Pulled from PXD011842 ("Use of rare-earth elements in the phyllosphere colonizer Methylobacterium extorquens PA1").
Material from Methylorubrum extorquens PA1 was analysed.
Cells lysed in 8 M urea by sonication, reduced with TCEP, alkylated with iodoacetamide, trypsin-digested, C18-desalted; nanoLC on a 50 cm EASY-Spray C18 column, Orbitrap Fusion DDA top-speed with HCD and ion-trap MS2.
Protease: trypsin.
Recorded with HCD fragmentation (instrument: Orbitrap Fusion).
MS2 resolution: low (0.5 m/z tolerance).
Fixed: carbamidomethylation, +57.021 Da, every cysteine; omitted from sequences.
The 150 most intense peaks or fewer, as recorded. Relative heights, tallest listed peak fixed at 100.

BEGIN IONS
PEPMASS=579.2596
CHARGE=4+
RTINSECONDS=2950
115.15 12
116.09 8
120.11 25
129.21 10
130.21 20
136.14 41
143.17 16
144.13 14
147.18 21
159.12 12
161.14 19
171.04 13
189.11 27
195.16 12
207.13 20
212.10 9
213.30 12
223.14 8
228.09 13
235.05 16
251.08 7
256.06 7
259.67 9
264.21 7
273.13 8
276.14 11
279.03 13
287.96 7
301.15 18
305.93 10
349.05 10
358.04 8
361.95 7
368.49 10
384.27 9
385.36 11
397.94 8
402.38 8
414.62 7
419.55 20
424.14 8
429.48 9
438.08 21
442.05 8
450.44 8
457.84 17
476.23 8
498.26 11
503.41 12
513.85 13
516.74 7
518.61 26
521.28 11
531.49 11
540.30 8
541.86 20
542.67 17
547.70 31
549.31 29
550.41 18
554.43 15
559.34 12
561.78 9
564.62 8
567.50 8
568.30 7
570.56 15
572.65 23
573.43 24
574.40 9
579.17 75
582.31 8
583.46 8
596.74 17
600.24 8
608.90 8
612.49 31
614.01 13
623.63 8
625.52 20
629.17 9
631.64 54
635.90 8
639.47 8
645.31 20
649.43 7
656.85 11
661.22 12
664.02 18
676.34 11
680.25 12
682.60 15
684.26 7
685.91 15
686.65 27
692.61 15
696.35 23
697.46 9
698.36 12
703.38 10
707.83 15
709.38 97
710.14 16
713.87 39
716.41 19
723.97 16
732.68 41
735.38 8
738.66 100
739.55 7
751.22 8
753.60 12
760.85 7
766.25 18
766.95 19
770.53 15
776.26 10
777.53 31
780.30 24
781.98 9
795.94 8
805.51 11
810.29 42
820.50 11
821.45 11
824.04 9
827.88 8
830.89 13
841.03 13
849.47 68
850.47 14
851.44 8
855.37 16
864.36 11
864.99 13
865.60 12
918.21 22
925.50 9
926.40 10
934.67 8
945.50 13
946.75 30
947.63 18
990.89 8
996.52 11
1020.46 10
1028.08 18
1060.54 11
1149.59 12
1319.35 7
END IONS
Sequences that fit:
1) TSAYGHFGREPDADGGFSWEK - 99%
Modified residues: none
Precursor mass error: +0.3 ppm
Matched intensity: 29%
Bond coverage: 12 of 20
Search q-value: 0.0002
Protein: S-adenosylmethionine synthase (metK, A9W731)
Position in protein: 360-380
Organism: Methylorubrum extorquens
Order taken from the database: F7-D12, D14-G16, S18-W19
Annotated peaks: imm F 120.11, imm Y 136.14, y1+ 147.18, imm W 159.12, a2+ 161.14, b2+ 189.11, y2+ 276.14, y4+ 549.31, b6-NH3+ 600.24, y16+++ 612.49, y17+++ 631.64, y5+ 696.35, y5+ M+1 697.46, y19+++ 709.38, y6-H2O+ 735.38, y20+++ 738.66, y7+ or b16++ 810.29, y15++ 849.47, y8+ 925.50, y17++ 946.75, y9+ 996.52, y18++ 1028.08